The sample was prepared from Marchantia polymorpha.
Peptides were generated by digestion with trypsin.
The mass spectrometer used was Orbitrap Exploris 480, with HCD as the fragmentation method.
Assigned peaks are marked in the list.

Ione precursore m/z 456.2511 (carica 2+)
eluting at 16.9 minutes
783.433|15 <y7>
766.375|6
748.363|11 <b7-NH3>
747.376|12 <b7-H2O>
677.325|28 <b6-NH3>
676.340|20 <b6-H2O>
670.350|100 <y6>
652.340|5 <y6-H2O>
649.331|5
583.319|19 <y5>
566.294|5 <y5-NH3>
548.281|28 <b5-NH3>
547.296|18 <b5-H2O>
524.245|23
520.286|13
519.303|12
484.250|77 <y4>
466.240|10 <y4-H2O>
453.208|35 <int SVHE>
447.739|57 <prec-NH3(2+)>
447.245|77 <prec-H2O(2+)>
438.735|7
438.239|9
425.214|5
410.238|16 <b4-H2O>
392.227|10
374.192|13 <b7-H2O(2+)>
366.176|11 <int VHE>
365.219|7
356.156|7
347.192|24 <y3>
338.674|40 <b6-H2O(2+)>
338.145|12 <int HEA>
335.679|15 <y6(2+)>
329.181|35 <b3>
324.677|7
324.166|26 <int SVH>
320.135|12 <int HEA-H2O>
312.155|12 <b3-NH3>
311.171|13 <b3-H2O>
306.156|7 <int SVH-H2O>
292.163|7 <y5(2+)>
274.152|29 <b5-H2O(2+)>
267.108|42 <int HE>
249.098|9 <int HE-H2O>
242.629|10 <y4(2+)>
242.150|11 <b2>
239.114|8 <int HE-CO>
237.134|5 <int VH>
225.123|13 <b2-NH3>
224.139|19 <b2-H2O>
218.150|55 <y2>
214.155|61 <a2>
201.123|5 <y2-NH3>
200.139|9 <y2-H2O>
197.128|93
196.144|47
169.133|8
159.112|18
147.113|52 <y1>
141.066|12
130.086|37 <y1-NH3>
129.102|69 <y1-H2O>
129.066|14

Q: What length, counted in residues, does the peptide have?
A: The peptide has 8 residues.

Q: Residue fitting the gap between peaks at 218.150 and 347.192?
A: Gap 129.042: glutamate (E), residue mass 129.043.

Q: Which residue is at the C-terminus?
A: K = lysine.

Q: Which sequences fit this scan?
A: {"QLSVHEAK": "99%"}

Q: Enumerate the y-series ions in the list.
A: y1, y2, y3, y4, y5, y6 and y7.